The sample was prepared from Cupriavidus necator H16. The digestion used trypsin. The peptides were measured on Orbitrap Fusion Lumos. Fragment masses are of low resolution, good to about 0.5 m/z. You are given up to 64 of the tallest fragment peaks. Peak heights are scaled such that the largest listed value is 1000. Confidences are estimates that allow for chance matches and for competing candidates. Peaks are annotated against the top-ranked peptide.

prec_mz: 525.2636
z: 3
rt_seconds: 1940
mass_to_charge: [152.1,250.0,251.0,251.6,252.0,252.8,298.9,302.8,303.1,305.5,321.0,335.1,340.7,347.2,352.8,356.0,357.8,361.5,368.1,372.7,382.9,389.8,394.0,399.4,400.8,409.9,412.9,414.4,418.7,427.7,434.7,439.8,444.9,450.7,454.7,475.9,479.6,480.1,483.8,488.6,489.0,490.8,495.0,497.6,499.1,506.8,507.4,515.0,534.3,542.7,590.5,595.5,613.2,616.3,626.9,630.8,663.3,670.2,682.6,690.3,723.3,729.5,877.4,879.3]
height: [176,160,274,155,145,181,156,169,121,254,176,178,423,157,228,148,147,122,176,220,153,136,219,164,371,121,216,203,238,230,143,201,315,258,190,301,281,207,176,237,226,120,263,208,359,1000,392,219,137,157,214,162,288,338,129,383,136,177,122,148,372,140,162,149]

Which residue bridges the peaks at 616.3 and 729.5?
The spacing comes out at 113.2. That corresponds to leucine or isoleucine (L/I), residue mass 113.1.

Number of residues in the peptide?
Number of residues: 15.

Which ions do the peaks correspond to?
y2 +RK 303.1, y5 +DTP 616.3, y6 +L 729.5, y11^2+ 630.8, y12^3+ +A 444.9, y14^2+ +GG 723.3, b6 499.1, b10^2+ 479.6, b8-H2O^2+ 340.7

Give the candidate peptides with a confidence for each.
* QGGANAQAM(+15.99)LDTPRK (confidence 99%)